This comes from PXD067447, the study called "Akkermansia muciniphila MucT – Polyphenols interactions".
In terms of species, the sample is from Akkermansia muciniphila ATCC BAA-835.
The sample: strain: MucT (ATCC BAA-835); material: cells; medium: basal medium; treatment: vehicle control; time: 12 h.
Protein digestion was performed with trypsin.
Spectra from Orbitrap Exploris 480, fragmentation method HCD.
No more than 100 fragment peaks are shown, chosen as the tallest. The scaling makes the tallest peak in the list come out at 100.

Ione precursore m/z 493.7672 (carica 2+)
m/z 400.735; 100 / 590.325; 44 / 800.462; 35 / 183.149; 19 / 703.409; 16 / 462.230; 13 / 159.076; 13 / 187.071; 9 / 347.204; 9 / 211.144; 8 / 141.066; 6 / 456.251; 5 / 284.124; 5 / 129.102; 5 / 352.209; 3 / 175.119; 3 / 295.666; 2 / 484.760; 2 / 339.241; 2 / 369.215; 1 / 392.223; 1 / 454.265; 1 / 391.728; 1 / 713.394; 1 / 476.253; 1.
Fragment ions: y7++ = 400.735, y5 = 590.325, y7 = 800.462, internal PI-CO = 183.149, y6 = 703.409, y4 = 462.230, a2 = 159.076, b2 = 187.071, y3 = 347.204, internal PI = 211.144, y8-H2O++ = 456.251, b3 = 284.124, y6++ = 352.209, y1 = 175.119, y5++ = 295.666, parent-H2O++ = 484.760, internal PIK = 339.241, y7-NH3++ = 392.223, internal PIKD = 454.265, y7-H2O++ = 391.728
Suggested sequence: GEPIKDTAR (99%)
Modifications: none
Calculated mass: 985.5193 Da
Precursor error: +0.6 ppm
Intensity explained: 95%
Bonds covered: 6 of 8
Protein: Ornithine carbamoyltransferase (arcB, B2UML6)
Location: 81-89
Neutral mass: 985.520 Da
Order not shown by the fragments: G1-E2, T7-A8